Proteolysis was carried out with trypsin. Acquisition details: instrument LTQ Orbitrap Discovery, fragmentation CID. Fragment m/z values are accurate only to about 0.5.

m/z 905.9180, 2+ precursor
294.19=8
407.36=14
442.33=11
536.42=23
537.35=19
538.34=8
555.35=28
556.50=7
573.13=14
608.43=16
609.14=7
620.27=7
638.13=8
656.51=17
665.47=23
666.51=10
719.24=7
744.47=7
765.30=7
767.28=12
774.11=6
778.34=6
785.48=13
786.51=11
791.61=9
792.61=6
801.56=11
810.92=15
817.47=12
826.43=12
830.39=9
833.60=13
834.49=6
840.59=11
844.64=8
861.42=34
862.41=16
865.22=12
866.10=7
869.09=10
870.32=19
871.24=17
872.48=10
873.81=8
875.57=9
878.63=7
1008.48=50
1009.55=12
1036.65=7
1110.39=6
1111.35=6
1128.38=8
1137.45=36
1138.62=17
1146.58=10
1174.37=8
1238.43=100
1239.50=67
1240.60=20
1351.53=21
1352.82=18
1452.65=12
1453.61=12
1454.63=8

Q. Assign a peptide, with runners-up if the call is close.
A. ATGETITEDDIEELM(ox)K
Estimated confidence: 0.99
Not ruled out: -

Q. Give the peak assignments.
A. 294.19 [y2], 407.36 [y3], 442.33 [b5-H2O], 536.42 [y4], 555.35 [b6-H2O], 556.50 [b6-H2O iso1], 573.13 [b6], 620.27 [y10^2], 665.47 [y5], 666.51 [y5 iso1], 778.34 [y6], 785.48 [b8-H2O], 791.61 [y13^2], 861.42 [y15-H2O^2], 870.32 [y15^2], 1008.48 [y8], 1009.55 [y8 iso1], 1128.38 [b11-H2O], 1137.45 [y9], 1138.62 [y9 iso1], 1146.58 [b11], 1238.43 [y10], 1239.50 [y10 iso1], 1351.53 [y11], 1452.65 [y12], 1453.61 [y12 iso1]

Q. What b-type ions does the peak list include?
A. b6 and b11.

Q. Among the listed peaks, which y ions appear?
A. y2, y3, y4, y5, y6, y8, y9, y10, y11, y12, y13 and y15.

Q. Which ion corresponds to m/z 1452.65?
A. mz=1452.65; ion=y12; description=the last 12 residues (TITEDDIEELMK), charge 1+

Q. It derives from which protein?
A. Troponin C, slow skeletal and cardiac muscles (Tnnc1, P19123), residues 123 to 138.